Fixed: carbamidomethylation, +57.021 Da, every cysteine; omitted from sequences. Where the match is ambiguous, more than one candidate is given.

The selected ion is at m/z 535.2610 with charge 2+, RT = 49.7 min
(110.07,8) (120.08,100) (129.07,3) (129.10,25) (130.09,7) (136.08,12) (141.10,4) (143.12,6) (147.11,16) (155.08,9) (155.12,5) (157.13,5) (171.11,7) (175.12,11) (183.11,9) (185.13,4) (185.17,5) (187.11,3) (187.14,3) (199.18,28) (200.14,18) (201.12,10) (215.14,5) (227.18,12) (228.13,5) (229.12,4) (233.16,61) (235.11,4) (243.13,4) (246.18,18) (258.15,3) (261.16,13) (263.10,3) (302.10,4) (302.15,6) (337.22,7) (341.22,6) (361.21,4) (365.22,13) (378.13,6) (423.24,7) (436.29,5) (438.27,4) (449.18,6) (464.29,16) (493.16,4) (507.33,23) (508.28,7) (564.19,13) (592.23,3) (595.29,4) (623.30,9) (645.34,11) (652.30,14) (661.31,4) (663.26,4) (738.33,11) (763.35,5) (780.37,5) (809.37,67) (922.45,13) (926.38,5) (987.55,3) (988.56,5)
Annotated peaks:
mz,ion
147.11,y1
246.18,y2
361.21,y3
508.28,y4
623.30,y5
738.33,y6
809.37,y7
922.45,y8
261.16,b2
129.10,y1-H2O
130.09,y1-NH3
233.16,a2
157.13,internal-LA-CO
185.13,internal-LA
235.11,internal-DF-CO
263.10,internal-DF
302.10,internal-ADD
378.13,internal-DDF
493.16,internal-DDFD
120.08,immonium F
Proposed sequence: FLADDFDVK (confident, 99%)
Formula: C50H72N10O16; Theoretical neutral mass: 1068.5128 Da; Mass error: -5.0 ppm; Matched intensity: 53%; Bond coverage: 8 of 8; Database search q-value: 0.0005; Order taken from the database: none

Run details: The study's record names Homo sapiens and Mus musculus. Protein digestion was performed with trypsin. The fragments were produced by HCD.